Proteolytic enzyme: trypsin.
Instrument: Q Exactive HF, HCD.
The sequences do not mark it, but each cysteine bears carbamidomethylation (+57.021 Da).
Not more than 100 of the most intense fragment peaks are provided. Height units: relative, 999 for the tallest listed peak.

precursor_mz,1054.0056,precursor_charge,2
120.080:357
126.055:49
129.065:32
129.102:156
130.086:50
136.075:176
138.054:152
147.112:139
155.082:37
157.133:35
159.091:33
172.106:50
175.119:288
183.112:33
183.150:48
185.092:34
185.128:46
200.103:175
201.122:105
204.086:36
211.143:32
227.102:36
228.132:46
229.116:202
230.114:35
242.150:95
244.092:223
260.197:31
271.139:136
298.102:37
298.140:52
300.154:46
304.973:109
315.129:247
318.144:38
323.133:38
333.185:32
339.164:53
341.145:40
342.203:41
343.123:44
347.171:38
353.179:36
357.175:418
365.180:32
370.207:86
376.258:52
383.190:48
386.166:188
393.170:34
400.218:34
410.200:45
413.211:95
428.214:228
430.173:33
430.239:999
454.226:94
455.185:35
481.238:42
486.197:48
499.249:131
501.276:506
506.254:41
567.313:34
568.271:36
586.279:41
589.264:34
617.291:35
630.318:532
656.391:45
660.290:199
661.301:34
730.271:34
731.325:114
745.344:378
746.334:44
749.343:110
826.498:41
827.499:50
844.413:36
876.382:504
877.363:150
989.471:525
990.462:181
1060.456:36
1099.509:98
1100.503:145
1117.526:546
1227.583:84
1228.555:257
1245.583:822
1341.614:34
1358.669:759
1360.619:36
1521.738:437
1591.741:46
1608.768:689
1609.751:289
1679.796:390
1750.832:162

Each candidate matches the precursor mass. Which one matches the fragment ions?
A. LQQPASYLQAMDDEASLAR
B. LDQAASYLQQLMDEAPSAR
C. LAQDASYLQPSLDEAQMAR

B, LDQAASYLQQLMDEAPSAR. Matched b and y fragment ions: 3 for A, 21 for B and 12 for C.

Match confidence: 99%
Labelled peaks:
| m/z | ion |
|---|---|
| 136.08 | imm. Y |
| 172.11 | int QA-CO |
| 175.12 | y1 |
| 185.09 | int PS |
| 200.10 | int QA |
| 201.12 | a2 |
| 229.12 | b2 |
| 230.11 | int AAS |
| 242.15 | int LQ |
| 244.09 | int DQ |
| 271.14 | int QAA |
| 298.14 | int EAP |
| 315.13 | int DQA |
| 333.19 | y3 |
| 339.16 | b3-H2O |
| 357.18 | b3 |
| 370.21 | int LQQ |
| 386.17 | int DQAA |
| 400.22 | a4 |
| 410.20 | b4-H2O |
| 413.21 | y4-NH3 |
| 428.21 | b4 |
| 430.24 | y4 |
| 481.24 | b5-H2O |
| 499.25 | b5 |
| 501.28 | y5 |
| 568.27 | b6-H2O |
| 586.28 | b6 |
| 630.32 | y6 |
| 731.33 | b7-H2O |
| 745.34 | y7 |
| 749.34 | b7 |
| 844.41 | b8-H2O |
| 876.38 | y8 |
| 989.47 | y9 |
| 1099.51 | y10-H2O |
| 1100.50 | y10-NH3 |
| 1117.53 | y10 |
| 1227.58 | y11-H2O |
| 1228.56 | y11-NH3 |
| 1245.58 | y11 |
| 1358.67 | y12 |
| 1521.74 | y13 |
| 1591.74 | y14-NH3 |
| 1608.77 | y14 |
| 1679.80 | y15 |
| 1750.83 | y16 |